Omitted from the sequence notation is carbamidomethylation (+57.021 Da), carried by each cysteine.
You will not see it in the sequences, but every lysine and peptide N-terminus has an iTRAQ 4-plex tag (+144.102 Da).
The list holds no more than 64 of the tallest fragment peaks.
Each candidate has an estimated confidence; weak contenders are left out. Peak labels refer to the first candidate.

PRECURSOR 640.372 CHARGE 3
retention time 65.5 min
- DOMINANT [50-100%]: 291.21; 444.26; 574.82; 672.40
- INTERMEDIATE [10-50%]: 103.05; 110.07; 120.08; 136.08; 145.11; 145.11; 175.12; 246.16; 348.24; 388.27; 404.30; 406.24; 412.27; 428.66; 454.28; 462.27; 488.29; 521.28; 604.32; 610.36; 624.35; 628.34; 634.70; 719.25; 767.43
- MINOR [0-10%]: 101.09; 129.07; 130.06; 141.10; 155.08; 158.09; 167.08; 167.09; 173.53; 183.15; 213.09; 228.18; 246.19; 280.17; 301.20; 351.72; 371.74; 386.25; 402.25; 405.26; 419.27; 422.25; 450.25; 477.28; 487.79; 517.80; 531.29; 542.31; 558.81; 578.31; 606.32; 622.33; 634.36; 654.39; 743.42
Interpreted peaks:
120.08	imm. F
158.09	y1-NH3
175.12	y1
386.25	b2
444.26	b6(2+)
462.27	y4
517.80	b7(2+)
574.82	b8(2+)
624.35	b9(2+)
634.36	precursor-H2O(3+)
634.70	precursor-NH3(3+)
654.39	y6-H2O
672.40	y6
767.43	y13(2+)
Best candidate: LQGGKDFNVPLSISR
Est. probability: 0.99
Alternative assignments: none in contention
Mods: only the fixed ones
Molecular formula: C80[13C]6H143N23[15N]2O24
Share of listed intensity explained: 38%
Source protein: PDZ and LIM domain protein 7 (PDLIM7, Q9NR12)
Position in protein: 18-32
Taxon: Homo sapiens
Stretches of unproven order: L1-Q2, G3-D6, P10-L11, S12-S14

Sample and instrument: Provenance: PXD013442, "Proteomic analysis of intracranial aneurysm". The sample under study is from Homo sapiens. Experimental condition: material: brain vessel tissue; groups in itraq mix: control and three intracranial aneurysm subgroups (pooled). The proteins underwent trypsin digestion. Instrument used: LTQ Orbitrap. Fragmentation used: HCD.